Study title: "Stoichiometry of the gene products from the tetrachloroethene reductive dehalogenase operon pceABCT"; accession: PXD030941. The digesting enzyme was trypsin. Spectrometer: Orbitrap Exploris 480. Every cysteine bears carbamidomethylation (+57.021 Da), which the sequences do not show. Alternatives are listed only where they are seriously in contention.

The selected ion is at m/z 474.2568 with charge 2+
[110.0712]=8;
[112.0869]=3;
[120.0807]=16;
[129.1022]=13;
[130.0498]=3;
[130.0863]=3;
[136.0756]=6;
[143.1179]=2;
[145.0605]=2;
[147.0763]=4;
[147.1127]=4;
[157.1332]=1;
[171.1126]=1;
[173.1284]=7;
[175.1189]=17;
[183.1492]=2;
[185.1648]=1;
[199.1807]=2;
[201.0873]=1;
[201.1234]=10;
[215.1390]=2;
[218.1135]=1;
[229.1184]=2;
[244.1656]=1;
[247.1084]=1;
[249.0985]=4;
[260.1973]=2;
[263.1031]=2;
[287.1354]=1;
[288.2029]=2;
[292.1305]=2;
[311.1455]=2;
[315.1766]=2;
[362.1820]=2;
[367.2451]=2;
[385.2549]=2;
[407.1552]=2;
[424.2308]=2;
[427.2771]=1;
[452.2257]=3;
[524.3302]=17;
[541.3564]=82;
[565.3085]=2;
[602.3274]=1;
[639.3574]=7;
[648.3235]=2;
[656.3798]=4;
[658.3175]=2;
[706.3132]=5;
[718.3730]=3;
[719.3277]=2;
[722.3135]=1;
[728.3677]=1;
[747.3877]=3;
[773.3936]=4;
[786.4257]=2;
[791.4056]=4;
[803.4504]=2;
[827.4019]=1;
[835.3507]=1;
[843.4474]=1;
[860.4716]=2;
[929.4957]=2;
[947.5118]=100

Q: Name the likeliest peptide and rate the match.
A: SGFDPIRR
Estimated probability: 0.98
Alternative assignments: n/a

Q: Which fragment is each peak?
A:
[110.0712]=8 none;
[112.0869]=3 imm R-NH3;
[120.0807]=16 imm F;
[129.1022]=13 none;
[130.0498]=3 none;
[130.0863]=3 none;
[136.0756]=6 none;
[143.1179]=2 none;
[145.0605]=2 b2;
[147.0763]=4 none;
[147.1127]=4 none;
[157.1332]=1 none;
[171.1126]=1 none;
[173.1284]=7 none;
[175.1189]=17 y1;
[183.1492]=2 none;
[185.1648]=1 none;
[199.1807]=2 none;
[201.0873]=1 none;
[201.1234]=10 none;
[215.1390]=2 none;
[218.1135]=1 none;
[229.1184]=2 none;
[244.1656]=1 none;
[247.1084]=1 none;
[249.0985]=4 none;
[260.1973]=2 none;
[263.1031]=2 internal-FD;
[287.1354]=1 none;
[288.2029]=2 none;
[292.1305]=2 b3;
[311.1455]=2 none;
[315.1766]=2 none;
[362.1820]=2 none;
[367.2451]=2 internal-PIR;
[385.2549]=2 none;
[407.1552]=2 b4;
[424.2308]=2 none;
[427.2771]=1 y3-NH3;
[452.2257]=3 none;
[524.3302]=17 y4-NH3;
[541.3564]=82 y4;
[565.3085]=2 none;
[602.3274]=1 none;
[639.3574]=7 y5-NH3;
[648.3235]=2 none;
[656.3798]=4 y5;
[658.3175]=2 none;
[706.3132]=5 none;
[718.3730]=3 none;
[719.3277]=2 none;
[722.3135]=1 none;
[728.3677]=1 none;
[747.3877]=3 none;
[773.3936]=4 b7;
[786.4257]=2 y6-NH3;
[791.4056]=4 none;
[803.4504]=2 y6;
[827.4019]=1 none;
[835.3507]=1 none;
[843.4474]=1 y7-NH3;
[860.4716]=2 y7;
[929.4957]=2 none;
[947.5118]=100 none

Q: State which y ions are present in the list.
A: y1, y4, y5, y6 and y7.

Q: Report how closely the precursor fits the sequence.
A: The error is +0.6 ppm relative to the theoretical m/z of 474.2565.

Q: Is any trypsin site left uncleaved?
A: Yes: after R7 (1 in all).

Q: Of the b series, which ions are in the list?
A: b2, b3, b4 and b7.